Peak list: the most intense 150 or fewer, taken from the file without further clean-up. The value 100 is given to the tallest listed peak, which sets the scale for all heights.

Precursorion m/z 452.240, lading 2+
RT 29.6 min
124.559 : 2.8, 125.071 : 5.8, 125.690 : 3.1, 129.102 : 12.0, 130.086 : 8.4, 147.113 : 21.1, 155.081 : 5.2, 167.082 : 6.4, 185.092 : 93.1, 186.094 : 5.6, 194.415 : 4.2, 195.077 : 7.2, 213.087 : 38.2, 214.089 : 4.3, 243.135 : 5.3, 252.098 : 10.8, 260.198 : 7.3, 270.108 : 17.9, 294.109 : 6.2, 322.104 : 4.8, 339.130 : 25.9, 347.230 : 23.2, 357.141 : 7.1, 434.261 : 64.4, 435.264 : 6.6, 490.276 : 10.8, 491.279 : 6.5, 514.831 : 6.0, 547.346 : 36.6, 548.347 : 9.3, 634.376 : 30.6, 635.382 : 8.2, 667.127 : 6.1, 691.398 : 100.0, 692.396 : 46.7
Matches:
- DPGSISSLK (confidence 0.90)
Elemental formula: C38H66N10O15
Monoisotopic mass: 902.4709 Da
Intensity explained: 90%
Bond coverage: 7 of 8
Source protein: KN motif and ankyrin repeat domain-containing protein 4 (KANK4, Q5T7N3)
Measured neutral mass: 902.465 Da
Fragment ions: 147.11 = y1; 260.20 = y2; 347.23 = y3; 434.26 = y4; 547.35 = y5; 634.38 = y6; 691.40 = y7; 213.09 = b2; 270.11 = b3; 357.14 = b4; 129.10 = y1-H2O; 130.09 = y1-NH3; 195.08 = b2-H2O; 252.10 = b3-H2O; 339.13 = b4-H2O; 185.09 = a2; 155.08 = internal PG; 186.09 = a2 13C; 214.09 = b2 13C; 435.26 = y4 13C; 548.35 = y5 13C; 635.38 = y6 13C; 692.40 = y7 13C

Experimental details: The sample was taken from Homo sapiens. Ions fragmented via HCD.